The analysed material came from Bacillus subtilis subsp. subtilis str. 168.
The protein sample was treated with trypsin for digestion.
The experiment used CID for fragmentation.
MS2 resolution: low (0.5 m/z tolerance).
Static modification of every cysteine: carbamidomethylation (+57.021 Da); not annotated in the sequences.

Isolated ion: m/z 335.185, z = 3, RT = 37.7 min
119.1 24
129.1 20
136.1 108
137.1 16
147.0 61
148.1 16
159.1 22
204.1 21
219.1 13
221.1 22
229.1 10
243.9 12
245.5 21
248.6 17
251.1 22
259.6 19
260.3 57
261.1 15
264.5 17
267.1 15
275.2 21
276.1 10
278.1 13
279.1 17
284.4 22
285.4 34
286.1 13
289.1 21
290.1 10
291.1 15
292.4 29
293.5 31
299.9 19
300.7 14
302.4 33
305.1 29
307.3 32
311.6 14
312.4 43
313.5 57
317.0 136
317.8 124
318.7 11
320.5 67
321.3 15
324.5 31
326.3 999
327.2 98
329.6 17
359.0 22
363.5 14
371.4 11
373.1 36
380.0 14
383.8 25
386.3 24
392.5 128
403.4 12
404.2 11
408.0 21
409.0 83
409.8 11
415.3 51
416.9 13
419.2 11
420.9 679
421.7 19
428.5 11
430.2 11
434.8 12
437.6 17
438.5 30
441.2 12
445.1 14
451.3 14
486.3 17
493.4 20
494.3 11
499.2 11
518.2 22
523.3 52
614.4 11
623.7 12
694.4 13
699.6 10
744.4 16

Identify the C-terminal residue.
Lysine (K)

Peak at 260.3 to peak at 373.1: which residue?
Delta = 112.8; match: leucine or isoleucine (L/I) (residue mass 113.1).

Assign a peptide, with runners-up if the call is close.
YGCHLILK
Probability correct: 0.99

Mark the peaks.
y7++	420.9
y6++	392.5
Y immonium	136.1
y1	147.0
y2	260.3
y5++	312.4
y3	373.1
b2	221.1
b4	518.2

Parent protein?
Putative competence-damage inducible protein (cinA, P46323), residues 404 to 411.

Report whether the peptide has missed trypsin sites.
The peptide contains none.

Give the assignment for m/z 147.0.
The peak at m/z 147.0 is y1: the last residue (K), charge 1+.